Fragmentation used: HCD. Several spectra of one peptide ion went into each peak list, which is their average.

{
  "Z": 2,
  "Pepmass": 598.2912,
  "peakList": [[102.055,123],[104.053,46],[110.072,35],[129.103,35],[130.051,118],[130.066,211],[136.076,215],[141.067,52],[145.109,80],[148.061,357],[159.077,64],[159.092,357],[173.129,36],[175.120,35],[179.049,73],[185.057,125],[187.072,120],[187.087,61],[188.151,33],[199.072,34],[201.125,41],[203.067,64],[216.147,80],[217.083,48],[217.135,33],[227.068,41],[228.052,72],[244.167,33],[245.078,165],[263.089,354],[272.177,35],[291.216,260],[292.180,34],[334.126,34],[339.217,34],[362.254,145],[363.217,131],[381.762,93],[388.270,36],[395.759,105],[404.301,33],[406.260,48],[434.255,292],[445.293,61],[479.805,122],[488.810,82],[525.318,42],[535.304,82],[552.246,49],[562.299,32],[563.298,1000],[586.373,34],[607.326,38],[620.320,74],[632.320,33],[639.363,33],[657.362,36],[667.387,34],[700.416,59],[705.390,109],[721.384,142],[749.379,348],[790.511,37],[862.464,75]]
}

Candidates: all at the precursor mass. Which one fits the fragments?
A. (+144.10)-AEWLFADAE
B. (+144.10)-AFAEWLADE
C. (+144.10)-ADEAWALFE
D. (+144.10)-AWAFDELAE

The answer is B, (+144.10)-AFAEWLADE. In terms of matched b and y ions, the counts are 5 for A, 9 for B, 2 for C and 3 for D.

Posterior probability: 0.99
Ion assignments: imm(E) at 102.055, y1-H2O at 130.051, whole tag at 145.109, y1 at 148.061, int(AD-CO) at 159.077, imm(W) at 159.092, int(AD) at 187.072, a1 at 188.151, b1 at 216.147, y2-H2O at 245.078, y2 at 263.089, y3 at 334.126, b2 at 363.217, a3 at 406.260, b3 at 434.255, a4 at 535.304, b4 at 563.298, a5 at 721.384, b5 at 749.379, b6 at 862.464